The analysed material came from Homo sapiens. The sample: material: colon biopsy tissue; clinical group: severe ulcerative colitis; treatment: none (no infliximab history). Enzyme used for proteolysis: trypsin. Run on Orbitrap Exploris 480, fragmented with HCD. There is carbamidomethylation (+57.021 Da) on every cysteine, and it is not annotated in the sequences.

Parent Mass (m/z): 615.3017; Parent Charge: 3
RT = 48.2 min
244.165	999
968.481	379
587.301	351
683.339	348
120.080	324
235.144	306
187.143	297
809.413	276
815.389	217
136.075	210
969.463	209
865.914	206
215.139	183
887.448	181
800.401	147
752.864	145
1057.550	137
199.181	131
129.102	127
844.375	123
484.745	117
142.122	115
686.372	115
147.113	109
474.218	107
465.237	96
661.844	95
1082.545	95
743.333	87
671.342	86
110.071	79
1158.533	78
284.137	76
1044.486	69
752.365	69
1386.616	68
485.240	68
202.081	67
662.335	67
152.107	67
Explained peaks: y(1) = 147.113; y(2) = 244.165; y(4) = 474.218; y(5) = 587.301; y(6) = 686.372; y(8) = 887.448; y(10) = 1057.550; y(12)^2 = 661.844; y(14)^2 = 815.389; y(15)^2 = 865.914; b(2) = 215.139; b(7) = 844.375; b(9) = 1044.486; b(10) = 1158.533; y(1)-H2O = 129.102; a(2) = 187.143; internal SN = 202.081; imm. H = 110.071; imm. F = 120.080
Best match: LTFCHQGLSNVLDDPK
Chance of being right: 0.99
Monoisotopic mass: 1842.8934 Da | Precursor error: -5.5 ppm | Matched intensity: 55% | Protein match: Dipeptidyl peptidase 9 (DPP9, Q86TI2) | Residues: 222-237 | Organism: Homo sapiens | Observed mass: 1842.883 Da